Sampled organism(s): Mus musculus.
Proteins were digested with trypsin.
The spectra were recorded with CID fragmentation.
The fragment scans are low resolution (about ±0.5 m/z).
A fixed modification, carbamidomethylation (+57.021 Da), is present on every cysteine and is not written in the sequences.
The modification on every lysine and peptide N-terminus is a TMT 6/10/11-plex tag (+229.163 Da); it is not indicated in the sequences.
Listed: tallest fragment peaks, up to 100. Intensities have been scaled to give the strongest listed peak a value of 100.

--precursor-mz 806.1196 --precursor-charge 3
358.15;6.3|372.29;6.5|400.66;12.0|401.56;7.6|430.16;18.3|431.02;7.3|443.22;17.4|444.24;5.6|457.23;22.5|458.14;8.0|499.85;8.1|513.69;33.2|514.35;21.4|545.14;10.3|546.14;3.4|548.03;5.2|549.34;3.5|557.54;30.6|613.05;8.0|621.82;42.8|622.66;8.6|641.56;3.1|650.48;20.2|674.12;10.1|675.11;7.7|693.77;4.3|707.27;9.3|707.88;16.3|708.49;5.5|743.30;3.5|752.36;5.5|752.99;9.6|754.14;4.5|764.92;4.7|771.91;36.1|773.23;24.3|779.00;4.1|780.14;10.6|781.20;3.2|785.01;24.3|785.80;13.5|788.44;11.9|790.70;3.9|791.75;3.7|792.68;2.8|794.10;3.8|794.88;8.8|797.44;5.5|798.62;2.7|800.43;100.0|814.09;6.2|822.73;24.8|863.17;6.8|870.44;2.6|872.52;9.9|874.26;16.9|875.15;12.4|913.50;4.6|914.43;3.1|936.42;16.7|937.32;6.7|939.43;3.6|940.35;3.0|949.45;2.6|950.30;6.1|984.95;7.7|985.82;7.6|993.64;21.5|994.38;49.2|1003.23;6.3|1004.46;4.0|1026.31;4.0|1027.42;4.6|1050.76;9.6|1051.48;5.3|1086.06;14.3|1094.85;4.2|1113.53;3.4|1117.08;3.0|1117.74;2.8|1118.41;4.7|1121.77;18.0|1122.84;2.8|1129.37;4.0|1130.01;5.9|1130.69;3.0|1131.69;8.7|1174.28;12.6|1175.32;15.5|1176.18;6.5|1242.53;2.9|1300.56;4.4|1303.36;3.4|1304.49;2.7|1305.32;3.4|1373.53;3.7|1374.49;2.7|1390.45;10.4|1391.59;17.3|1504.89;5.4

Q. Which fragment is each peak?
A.
ion	m/z
b4	800.43
b15^2+	994.38
b8^2+	621.82
b11^2+	771.91
b6^2+	513.69
b7^2+	557.54
b12^2+	822.73
y7	773.23
b5^2+	457.23
b9^2+	650.48
y4	430.16
b18^2+	1121.77
y8	874.26
b14^2+	936.42
b10^2+	707.88
b17^2+	1086.06
y11	1174.28
b4^2+	400.66
y13	1390.45
y5	545.14
y6	674.12
b16^2+	1050.76
y4 13C	431.02
y14^2+	752.36
b5	913.50
y5 13C	546.14
y12	1303.36
b7	1113.53
b5 13C	914.43
y12 13C	1304.49

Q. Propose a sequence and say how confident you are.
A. KGVGIISEGNETVEDIAAR
ID confidence: very strong, 99%

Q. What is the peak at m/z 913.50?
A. m/z 913.50, ion b5, the first 5 residues (KGVGI), charge 1+.

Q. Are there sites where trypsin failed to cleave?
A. n = 1; after K1.

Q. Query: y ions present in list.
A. y4, y5, y6, y7, y8, y11, y12, y13 and y14.